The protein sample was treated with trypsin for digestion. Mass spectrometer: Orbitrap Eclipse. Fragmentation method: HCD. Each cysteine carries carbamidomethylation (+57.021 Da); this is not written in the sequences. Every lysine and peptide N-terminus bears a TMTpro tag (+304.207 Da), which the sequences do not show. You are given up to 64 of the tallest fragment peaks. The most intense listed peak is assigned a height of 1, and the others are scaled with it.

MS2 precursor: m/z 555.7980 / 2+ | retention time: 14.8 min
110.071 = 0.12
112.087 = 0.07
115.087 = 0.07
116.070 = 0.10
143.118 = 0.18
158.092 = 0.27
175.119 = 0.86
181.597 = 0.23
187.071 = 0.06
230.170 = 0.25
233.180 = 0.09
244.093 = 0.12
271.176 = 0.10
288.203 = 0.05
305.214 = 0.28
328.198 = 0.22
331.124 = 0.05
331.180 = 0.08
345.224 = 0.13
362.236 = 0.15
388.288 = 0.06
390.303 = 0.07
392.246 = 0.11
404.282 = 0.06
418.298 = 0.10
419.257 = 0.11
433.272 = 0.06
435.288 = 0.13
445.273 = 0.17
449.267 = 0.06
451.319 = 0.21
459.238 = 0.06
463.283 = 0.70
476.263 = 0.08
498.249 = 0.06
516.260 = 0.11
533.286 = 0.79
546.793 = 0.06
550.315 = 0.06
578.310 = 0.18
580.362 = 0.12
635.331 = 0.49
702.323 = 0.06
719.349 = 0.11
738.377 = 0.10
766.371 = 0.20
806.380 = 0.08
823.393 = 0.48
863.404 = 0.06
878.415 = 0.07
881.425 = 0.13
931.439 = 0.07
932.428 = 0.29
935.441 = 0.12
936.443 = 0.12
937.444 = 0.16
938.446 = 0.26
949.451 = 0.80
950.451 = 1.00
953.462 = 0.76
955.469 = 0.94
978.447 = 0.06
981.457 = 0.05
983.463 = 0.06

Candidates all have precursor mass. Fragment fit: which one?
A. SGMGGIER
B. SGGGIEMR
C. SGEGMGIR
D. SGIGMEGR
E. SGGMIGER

Answer: C
Totals of matched b and y ions: 4 for A, 4 for B, 12 for C, 4 for D and 4 for E.

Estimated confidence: confident
Peak identities: 175.119 y1, 288.203 y2, 345.224 y3, 476.263 y4, 533.286 y5, 719.349 y7, 392.246 b1, 449.267 b2, 578.310 b3, 635.331 b4, 766.371 b5, 823.393 b6, 158.092 y1-NH3, 271.176 y2-NH3, 328.198 y3-NH3, 459.238 y4-NH3, 516.260 y5-NH3, 702.323 y7-NH3, 550.315 a3, 738.377 a5, 546.793 prec-H2O^2, 244.093 int(GEG), 112.087 imm R-NH3, 305.214 cleaved tag